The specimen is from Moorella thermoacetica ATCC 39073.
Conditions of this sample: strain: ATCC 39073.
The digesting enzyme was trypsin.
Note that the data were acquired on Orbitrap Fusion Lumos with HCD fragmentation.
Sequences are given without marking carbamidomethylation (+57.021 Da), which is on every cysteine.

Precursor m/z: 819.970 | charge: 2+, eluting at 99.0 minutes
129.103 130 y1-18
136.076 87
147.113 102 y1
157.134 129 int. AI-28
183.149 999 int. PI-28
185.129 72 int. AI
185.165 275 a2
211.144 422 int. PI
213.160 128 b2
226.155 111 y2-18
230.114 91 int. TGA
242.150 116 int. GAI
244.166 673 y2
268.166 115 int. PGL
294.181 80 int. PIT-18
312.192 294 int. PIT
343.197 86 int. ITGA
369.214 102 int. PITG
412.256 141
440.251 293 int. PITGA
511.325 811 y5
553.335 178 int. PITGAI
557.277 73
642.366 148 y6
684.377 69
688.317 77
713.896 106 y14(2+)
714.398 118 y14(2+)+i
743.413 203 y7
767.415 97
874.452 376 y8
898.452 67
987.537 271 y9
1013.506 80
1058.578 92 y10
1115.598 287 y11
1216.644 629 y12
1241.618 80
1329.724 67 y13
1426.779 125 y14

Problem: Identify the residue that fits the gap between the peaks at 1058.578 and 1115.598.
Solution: A difference of 57.020 is observed; it matches glycine (G), residue mass 57.021.

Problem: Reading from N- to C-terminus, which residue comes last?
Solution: Lysine, K.

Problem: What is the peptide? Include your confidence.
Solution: IVPITGAIMTMPGLPK, very high, 99%

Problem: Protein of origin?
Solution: Formate--tetrahydrofolate ligase (fhs, Q2RM91), residues 525 to 540; number of other genes with the same peptide: 1.

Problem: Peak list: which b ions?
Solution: b2.

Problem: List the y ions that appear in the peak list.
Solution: y1, y2, y5, y6, y7, y8, y9, y10, y11, y12, y13 and y14.

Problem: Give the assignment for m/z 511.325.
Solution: m/z 511.325: y5, the last 5 residues (PGLPK), charge 1+.